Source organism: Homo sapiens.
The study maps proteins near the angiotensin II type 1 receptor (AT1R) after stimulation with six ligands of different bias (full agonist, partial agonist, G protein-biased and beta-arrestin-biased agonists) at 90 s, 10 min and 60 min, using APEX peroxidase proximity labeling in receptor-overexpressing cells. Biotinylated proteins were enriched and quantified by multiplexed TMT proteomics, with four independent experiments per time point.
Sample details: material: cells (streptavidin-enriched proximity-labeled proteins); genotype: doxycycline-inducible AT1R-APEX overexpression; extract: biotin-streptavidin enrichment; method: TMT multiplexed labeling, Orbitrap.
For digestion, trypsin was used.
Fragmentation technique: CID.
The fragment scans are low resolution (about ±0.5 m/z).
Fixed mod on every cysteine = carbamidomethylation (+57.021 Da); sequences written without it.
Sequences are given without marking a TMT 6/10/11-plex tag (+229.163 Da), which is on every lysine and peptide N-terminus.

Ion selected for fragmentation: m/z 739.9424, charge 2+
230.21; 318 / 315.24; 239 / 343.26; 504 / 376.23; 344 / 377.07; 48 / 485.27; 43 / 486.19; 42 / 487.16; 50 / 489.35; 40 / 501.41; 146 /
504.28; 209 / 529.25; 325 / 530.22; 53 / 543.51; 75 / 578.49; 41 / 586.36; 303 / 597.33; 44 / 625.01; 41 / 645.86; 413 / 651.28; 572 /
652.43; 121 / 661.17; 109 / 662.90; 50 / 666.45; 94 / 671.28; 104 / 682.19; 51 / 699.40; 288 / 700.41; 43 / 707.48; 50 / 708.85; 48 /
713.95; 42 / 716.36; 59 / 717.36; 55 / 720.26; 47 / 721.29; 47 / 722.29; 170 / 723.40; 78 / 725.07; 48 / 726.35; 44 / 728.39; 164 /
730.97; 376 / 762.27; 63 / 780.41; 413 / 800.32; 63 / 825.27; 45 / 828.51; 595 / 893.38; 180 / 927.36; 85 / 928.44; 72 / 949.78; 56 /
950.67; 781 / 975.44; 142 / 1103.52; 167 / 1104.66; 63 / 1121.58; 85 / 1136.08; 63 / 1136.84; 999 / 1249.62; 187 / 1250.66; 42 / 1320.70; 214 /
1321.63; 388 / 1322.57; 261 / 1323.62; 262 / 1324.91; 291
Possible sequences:
1. LWGLEFQK (prob. 0.99)
Mods: only the fixed ones; Formula: C66[13C]8H113N13[15N]2O16; Error: +0.2 ppm; Matched intensity: 52%; Bonds covered: 7 of 7; Protein's organism: Homo sapiens; Cleavage: one end was not made by the enzyme; Order taken from the database: none
Ions assigned: y1 376.23, y2 504.28, y3 651.28, y4 780.41, y5 893.38, y6 950.67, b1 343.26, b2 529.25, b3 586.36, b4 699.40, b5 828.51, b6 975.44, b7 1103.52, a1 315.24, a2 501.41, prec-H2O(2+) 730.97, y1 M+1 377.07, b2 M+1 530.22, y3 M+1 652.43, b4 M+1 700.41, b7 M+1 1104.66